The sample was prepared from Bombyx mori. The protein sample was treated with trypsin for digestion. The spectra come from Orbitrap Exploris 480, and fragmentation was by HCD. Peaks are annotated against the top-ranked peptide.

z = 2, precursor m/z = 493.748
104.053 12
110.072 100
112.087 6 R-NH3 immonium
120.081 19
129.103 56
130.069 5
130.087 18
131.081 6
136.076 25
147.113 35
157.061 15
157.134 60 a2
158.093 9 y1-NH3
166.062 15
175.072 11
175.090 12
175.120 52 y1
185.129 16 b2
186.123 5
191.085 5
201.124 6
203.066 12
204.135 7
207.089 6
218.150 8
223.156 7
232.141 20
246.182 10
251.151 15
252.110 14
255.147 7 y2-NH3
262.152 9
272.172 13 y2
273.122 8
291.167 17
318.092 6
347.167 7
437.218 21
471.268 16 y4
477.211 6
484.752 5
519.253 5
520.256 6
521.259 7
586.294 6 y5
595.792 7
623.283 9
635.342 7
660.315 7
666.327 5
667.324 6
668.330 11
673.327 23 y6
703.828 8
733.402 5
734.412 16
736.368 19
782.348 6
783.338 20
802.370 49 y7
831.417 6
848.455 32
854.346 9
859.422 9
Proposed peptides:
- AIESDAQPR, 99%
Monoisotopic mass: 985.4829 Da
Explained intensity: 26%
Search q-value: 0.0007
Neutral mass: 985.481 Da